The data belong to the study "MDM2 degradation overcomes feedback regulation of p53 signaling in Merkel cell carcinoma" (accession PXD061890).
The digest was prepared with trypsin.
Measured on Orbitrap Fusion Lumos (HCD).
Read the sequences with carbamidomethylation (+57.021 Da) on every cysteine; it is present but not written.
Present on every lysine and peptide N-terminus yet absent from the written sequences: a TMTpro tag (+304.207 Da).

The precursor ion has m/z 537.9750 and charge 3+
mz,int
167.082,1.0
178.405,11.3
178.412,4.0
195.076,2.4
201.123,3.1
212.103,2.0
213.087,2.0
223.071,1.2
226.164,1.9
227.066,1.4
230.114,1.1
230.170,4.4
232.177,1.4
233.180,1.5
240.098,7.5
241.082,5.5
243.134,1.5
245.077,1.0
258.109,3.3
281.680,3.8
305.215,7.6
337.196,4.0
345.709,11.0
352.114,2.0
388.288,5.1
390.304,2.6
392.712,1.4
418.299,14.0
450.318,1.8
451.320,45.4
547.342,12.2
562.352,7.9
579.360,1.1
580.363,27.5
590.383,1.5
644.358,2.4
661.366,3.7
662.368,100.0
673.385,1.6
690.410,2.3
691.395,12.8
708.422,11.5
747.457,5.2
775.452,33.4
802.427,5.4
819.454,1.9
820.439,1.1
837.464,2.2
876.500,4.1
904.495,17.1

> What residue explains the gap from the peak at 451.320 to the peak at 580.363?
Observed difference: 129.043. Matching residue: glutamate (E). Residue mass: 129.043.

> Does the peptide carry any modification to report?
Nope.

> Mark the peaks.
451.320: y1 +K, 226.164: y1++, 580.363: y2 +E, 708.422: y3 +Q, 837.464: y4 +E, 418.299: b1 +L, 547.342: b2 +E, 662.368: b3 +D, 775.452: b4 +L, 904.495: b5 +E, 562.352: y2-H2O, 281.680: y2-H2O++, 690.410: y3-H2O, 691.395: y3-NH3, 345.709: y3-H2O++, 819.454: y4-H2O, 820.439: y4-NH3, 644.358: b3-H2O, 390.304: a1, 747.457: a4, 876.500: a5, 227.066: ED-H2O internal, 230.114: EQ-CO internal, 240.098: EQ-H2O internal, 243.134: LE internal, 245.077: ED internal, 258.109: EQ internal, 305.215: whole tag

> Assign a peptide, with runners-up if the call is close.
LEDLEQEK, secure

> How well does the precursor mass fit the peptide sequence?
The theoretical value, m/z 537.9744, yields a relative error of +1.2 ppm.

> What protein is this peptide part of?
Disrupted in schizophrenia 1 protein (DISC1, Q9NRI5), residues 380 to 387.

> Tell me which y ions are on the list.
y1, y2, y3 and y4.

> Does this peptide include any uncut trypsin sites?
No missed cleavages.